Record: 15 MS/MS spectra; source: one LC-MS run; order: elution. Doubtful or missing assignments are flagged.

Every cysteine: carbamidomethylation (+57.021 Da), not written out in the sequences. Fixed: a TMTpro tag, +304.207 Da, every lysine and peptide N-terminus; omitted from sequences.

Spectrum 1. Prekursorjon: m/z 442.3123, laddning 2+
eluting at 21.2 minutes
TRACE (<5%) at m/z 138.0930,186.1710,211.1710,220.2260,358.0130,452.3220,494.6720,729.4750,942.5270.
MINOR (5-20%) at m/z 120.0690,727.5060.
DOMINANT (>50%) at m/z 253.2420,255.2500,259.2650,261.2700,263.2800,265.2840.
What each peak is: none made
Top hit: none found

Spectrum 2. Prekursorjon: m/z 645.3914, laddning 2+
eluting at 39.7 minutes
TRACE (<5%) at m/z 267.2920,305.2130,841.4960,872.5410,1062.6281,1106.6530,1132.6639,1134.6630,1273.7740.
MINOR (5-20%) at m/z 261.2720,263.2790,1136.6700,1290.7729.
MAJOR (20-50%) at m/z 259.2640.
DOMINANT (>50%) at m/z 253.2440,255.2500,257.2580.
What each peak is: 305.2130: whole tag
Top hit: DNVARVRR
Posterior probability: 0.60
Close rivals: none of these (confidence 0.40)

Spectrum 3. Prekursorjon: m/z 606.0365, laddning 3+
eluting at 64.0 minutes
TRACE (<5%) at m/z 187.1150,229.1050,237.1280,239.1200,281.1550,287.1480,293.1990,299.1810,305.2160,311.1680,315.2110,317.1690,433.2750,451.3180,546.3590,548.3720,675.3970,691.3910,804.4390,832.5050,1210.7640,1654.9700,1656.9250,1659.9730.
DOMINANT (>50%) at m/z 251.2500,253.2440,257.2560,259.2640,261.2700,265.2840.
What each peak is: 451.3180: y1; 433.2750: b1; 546.3590: b2; 675.3970: b3; 804.4390: b4; 305.2160: whole tag
Top hit: QLEEKEK
Posterior probability: 0.85
Close rivals: none of these (confidence 0.15)
Bond coverage: 5 of 6

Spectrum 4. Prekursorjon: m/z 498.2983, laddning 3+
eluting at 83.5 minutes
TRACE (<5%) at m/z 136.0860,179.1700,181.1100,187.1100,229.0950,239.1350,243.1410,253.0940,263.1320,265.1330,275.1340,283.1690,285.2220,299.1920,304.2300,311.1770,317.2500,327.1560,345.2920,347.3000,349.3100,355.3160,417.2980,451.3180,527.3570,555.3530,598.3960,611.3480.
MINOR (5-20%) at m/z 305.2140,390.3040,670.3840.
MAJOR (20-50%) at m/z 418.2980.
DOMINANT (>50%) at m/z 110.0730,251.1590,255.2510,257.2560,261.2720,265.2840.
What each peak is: 451.3180: y1; 611.3480: y2; 418.2980: b1; 555.3530: b2; 670.3840: b3; 390.3040: a1; 527.3570: a2; 110.0730: immonium H; 305.2140: whole tag
Top hit: IHDVLCK
Posterior probability: 0.40
Close rivals: none of these (confidence 0.60)

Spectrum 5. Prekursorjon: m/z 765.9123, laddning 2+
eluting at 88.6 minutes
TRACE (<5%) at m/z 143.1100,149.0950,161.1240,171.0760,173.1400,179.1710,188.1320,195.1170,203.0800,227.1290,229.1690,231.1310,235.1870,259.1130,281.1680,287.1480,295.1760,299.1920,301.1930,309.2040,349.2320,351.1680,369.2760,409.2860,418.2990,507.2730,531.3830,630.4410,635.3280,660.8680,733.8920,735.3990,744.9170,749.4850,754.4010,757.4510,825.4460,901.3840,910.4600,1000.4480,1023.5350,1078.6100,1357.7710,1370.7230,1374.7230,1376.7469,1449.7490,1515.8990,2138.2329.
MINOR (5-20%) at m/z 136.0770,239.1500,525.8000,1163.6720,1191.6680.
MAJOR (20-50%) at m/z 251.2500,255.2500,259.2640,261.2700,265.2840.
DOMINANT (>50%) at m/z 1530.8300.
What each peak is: none made
Top hit: unknown

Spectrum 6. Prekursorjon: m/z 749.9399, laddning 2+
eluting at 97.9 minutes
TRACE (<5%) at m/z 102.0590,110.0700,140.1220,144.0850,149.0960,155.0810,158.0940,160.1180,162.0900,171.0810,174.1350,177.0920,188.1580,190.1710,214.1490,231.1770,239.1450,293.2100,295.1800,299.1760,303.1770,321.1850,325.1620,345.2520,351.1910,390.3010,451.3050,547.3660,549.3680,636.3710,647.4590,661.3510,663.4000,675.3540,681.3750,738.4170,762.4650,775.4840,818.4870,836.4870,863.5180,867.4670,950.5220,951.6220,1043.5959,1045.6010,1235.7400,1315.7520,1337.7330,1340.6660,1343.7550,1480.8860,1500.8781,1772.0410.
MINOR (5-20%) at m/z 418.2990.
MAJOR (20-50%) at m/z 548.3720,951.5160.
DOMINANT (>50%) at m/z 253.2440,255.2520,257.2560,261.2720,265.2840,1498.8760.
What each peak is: 548.3720: y2; 663.4000: y3; 762.4650: y4; 863.5180: y5; 418.2990: b1; 636.3710: b3; 836.4870: b5; 951.5160: b6; 390.3010: a1; 1498.8760: precursor
Top hit: LMSTVDPK
Posterior probability: 0.75
Close rivals: none of these (confidence 0.25)

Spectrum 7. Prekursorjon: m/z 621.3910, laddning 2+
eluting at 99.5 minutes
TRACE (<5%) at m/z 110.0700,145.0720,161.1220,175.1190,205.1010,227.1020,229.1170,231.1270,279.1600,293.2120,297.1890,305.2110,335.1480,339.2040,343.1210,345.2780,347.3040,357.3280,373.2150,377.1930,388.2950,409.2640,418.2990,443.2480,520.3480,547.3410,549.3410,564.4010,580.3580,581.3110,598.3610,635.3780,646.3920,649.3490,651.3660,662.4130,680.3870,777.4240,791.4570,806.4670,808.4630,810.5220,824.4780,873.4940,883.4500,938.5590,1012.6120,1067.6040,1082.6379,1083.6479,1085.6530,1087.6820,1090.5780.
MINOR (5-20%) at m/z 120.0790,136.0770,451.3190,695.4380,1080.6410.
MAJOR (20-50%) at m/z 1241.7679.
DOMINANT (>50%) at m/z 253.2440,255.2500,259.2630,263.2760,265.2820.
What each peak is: none made
Top hit: unknown

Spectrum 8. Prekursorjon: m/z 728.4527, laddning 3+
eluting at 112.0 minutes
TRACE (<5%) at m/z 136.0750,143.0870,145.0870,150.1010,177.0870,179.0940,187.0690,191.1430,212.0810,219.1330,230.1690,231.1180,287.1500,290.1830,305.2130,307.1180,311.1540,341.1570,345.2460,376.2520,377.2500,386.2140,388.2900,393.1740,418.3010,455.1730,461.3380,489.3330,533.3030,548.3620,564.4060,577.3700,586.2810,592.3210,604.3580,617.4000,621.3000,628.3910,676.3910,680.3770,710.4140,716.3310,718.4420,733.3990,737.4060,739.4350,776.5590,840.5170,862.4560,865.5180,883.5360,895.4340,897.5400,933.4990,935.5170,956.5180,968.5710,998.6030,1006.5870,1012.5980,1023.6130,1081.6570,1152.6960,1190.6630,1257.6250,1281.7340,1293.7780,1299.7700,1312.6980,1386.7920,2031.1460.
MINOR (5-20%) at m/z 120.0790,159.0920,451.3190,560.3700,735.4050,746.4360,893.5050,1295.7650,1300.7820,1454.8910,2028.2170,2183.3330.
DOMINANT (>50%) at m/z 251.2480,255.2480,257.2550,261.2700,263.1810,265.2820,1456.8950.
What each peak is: none made
Top hit: none found

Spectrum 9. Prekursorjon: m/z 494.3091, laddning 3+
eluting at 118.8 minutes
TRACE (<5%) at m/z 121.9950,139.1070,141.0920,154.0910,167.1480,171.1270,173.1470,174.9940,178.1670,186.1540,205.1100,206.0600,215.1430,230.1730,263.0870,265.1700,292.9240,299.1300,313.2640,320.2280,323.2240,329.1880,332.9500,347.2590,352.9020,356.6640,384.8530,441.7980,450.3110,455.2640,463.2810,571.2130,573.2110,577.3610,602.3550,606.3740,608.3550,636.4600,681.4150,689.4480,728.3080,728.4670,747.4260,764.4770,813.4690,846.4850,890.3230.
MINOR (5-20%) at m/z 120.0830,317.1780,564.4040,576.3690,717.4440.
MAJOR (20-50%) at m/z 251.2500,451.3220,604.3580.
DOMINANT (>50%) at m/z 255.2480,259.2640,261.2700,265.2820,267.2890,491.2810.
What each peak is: 451.3220: y1; 564.4040: y2; 764.4770: y4; 491.2810: b2; 604.3580: b3; 717.4440: b4; 846.4850: b5; 463.2810: a2; 576.3690: a3; 689.4480: a4
Top hit: GELLEAIK
Posterior probability: 0.75
Close rivals: none of these (confidence 0.25)

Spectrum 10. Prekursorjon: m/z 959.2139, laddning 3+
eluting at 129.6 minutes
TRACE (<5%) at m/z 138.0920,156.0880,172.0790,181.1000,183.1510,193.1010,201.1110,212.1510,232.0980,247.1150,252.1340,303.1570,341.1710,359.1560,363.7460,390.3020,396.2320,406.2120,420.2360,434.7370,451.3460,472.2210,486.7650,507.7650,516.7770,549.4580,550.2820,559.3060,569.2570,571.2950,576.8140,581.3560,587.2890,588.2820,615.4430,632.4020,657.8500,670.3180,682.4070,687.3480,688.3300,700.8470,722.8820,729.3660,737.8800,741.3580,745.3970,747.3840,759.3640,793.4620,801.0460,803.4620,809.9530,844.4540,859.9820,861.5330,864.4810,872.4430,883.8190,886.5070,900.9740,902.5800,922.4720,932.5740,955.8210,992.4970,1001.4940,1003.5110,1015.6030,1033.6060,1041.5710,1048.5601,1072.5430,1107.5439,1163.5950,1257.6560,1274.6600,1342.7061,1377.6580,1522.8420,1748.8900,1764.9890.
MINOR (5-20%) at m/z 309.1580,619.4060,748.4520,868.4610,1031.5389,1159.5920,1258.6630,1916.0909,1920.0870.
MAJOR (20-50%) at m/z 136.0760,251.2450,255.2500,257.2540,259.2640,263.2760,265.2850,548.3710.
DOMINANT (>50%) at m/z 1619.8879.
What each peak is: none made
Top hit: unknown
A peptide near this m/z would explain some peaks: LYTEGYQVPPGATYTAIEAPK (3+, m/z 959.86): 548.3710: y2; 619.4060: y3; 682.4070: b3; 748.4520: y4; 861.5330: y5; 932.5740: y6; 1031.5389: b6; 1159.5920: b7; 1258.6630: b8; 1522.8420: y12; 1619.8879: y13

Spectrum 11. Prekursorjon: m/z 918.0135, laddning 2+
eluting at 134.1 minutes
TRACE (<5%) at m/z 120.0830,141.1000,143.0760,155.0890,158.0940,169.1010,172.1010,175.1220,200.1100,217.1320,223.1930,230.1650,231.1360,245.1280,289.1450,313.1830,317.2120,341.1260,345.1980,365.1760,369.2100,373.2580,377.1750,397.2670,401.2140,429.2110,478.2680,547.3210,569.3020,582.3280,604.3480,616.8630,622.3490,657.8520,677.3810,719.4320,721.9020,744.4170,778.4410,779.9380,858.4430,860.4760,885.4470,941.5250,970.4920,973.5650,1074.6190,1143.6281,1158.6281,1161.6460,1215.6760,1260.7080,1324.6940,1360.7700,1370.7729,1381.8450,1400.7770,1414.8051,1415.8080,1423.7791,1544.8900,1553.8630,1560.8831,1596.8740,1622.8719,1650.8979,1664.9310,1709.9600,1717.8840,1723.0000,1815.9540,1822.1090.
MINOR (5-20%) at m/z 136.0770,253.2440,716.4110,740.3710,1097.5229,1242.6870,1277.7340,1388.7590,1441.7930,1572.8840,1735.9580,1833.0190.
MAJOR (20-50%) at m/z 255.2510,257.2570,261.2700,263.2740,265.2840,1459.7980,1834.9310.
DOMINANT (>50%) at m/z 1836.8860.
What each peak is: none made
Top hit: unidentified

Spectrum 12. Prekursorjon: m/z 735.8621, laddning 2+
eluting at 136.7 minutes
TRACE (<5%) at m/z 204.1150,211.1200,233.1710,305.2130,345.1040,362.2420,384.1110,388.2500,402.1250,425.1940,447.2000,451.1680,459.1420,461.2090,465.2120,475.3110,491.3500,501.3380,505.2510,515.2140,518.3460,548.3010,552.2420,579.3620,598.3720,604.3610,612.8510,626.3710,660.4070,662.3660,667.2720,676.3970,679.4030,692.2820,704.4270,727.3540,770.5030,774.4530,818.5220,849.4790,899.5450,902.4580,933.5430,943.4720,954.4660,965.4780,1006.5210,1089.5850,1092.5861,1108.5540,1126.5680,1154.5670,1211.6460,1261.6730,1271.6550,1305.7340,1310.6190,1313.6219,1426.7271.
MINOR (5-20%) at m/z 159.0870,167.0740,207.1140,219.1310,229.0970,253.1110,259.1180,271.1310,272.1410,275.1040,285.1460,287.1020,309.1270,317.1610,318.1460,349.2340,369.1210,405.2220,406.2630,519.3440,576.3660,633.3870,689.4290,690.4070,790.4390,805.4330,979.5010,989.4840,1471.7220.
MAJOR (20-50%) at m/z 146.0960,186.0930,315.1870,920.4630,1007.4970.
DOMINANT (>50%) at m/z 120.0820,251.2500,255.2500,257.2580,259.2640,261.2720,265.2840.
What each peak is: none made
Top hit: unassigned

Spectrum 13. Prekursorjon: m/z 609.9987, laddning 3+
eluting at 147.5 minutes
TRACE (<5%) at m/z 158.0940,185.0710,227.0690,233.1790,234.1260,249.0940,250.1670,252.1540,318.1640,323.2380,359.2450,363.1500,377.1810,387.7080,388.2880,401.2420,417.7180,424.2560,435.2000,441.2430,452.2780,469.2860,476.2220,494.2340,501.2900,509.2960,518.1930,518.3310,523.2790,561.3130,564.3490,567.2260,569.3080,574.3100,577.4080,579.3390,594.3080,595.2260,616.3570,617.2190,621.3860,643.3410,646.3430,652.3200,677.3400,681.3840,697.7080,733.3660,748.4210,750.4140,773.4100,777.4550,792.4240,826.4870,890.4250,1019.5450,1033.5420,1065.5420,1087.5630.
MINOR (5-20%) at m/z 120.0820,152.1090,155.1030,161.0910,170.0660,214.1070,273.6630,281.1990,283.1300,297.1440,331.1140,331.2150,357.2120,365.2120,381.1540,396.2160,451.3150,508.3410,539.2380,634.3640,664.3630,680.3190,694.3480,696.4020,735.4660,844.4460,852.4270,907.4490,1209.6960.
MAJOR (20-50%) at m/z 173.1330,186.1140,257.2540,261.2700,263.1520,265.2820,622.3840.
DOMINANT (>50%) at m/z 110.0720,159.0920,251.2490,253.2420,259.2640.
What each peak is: none made
Top hit: none found

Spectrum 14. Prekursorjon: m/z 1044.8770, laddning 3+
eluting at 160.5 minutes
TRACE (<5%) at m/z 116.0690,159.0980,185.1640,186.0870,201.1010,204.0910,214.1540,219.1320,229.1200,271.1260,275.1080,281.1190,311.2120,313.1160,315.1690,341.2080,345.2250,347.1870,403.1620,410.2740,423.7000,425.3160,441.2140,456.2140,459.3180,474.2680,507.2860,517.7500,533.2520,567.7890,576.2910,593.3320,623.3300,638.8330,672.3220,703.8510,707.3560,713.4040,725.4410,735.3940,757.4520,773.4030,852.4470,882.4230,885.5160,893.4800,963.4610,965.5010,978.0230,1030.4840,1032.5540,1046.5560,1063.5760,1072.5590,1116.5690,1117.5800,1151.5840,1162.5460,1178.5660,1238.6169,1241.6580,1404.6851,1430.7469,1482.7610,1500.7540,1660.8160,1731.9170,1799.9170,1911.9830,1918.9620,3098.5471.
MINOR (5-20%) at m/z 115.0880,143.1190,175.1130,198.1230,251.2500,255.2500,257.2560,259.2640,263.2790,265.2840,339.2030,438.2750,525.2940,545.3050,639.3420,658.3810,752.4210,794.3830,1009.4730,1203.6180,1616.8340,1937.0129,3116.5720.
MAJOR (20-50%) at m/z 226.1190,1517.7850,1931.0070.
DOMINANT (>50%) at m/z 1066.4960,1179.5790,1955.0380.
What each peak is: none made
Top hit: no reliable match

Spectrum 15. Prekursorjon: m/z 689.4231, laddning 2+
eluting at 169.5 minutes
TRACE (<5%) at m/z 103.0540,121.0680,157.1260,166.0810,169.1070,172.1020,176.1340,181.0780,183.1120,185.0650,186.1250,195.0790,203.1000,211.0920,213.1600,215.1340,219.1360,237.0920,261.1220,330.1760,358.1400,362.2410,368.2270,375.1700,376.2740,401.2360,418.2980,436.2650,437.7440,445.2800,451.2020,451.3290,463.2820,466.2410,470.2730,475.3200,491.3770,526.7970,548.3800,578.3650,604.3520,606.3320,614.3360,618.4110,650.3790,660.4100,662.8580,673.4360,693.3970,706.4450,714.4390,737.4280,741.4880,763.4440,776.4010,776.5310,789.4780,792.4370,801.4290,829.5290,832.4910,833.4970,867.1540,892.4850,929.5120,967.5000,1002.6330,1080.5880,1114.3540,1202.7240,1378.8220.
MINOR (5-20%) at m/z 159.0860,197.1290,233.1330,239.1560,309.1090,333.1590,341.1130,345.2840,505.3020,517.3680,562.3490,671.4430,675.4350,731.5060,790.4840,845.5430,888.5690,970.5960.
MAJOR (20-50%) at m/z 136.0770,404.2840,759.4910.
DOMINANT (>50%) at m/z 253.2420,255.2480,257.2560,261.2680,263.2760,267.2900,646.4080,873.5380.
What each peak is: none made
Top hit: no confident match

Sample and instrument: The sample originates from Cricetulus griseus. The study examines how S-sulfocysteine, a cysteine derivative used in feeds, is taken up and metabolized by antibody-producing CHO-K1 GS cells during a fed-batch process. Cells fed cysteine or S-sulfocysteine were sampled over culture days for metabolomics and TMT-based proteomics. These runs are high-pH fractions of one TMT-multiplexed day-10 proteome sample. Sample conditions: run type: fraction series; strain: CHO-K1 GS; material: cells; extract: tryptic peptides, high pH reversed-phase fraction; fraction: fraction 3. Digest: trypsin. The instrument was timsTOF Pro.